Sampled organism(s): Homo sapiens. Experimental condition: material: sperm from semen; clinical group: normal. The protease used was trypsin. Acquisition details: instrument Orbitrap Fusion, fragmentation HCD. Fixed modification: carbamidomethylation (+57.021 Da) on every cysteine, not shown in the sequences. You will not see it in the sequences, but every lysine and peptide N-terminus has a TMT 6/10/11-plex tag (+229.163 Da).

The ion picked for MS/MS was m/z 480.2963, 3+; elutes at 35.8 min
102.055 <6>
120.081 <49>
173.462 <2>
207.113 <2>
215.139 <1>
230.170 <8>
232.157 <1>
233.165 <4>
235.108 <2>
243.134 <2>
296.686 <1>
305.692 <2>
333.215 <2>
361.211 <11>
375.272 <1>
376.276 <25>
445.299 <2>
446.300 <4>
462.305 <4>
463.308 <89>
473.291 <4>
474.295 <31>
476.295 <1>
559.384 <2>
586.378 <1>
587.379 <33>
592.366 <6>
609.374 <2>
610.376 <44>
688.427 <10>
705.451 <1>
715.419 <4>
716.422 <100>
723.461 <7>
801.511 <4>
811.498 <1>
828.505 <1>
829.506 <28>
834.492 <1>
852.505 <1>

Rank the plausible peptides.
MILELFSK
Assignment confidence: 0.99

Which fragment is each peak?
716.42 -> b4 | 463.31 -> y2 | 120.08 -> immonium F | 610.38 -> y3 | 587.38 -> b3 | 474.30 -> b2 | 829.51 -> b5 | 376.28 -> y1 | 361.21 -> b1 | 688.43 -> a4 | 230.17 -> tag ion | 723.46 -> y4 | 102.06 -> immonium E | 592.37 -> y3-H2O | 446.30 -> a2 | 801.51 -> a5 | 207.11 -> int. FS-CO | 305.69 -> y3++ | 559.38 -> a3 | 333.22 -> a1 | 445.30 -> y2-H2O | 235.11 -> int. FS | 243.13 -> int. LE | 852.51 -> y5 | 232.16 -> y2++ | 834.49 -> y5-H2O | 215.14 -> int. LE-CO | 705.45 -> y4-H2O | 811.50 -> b5-H2O | 296.69 -> y3-H2O++

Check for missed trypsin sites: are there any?
No site was missed.

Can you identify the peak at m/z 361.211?
The peak at m/z 361.211 is assigned to b1, which represents the first residue (M), charge 1+.